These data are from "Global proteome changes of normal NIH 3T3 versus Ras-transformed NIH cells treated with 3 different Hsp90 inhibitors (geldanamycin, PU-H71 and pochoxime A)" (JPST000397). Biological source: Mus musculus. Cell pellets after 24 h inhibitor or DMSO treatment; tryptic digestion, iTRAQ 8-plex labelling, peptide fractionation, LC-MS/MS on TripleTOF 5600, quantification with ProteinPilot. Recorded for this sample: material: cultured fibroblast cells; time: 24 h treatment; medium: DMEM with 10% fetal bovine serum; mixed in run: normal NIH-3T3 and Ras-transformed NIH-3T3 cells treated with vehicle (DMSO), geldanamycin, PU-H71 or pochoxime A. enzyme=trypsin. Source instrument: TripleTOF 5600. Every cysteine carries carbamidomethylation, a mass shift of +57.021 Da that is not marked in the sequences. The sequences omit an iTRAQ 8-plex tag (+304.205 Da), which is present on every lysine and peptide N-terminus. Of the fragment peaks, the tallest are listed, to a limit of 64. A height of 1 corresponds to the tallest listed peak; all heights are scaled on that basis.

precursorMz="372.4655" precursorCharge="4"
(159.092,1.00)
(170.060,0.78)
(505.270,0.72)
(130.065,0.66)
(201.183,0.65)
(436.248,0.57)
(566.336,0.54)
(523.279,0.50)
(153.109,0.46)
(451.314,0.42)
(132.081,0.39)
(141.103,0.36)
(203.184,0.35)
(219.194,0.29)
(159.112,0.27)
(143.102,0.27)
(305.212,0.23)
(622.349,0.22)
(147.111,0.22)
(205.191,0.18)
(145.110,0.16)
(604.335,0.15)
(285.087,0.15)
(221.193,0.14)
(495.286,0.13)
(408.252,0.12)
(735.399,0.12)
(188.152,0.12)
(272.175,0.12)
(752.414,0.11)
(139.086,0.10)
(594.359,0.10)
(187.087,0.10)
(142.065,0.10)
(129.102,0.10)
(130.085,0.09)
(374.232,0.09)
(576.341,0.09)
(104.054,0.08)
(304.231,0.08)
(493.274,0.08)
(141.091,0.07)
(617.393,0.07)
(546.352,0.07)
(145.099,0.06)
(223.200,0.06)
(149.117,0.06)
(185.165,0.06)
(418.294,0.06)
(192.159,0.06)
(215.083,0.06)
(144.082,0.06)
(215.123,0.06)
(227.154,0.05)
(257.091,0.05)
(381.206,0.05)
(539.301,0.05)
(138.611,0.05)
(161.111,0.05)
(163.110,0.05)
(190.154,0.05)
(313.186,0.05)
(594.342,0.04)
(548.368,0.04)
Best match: MSVIWDK, probability 0.99
Molecular formula: C54[13C]14H111N15[15N]2O17S
Theoretical neutral mass: 1485.8475 Da
Precursor mass error: -9.8 ppm
What each peak is: imm. M 104.054, imm. W 159.092, tag ion 305.212, a(1) 408.252, b(1) 436.248, y(1) 451.314, a(2) 495.286, b(2)-H2O 505.270, b(2) 523.279, y(2) 566.336, a(3) 594.359, b(3)-H2O 604.335, b(3) 622.349, y(3)-NH3 735.399, y(3) 752.414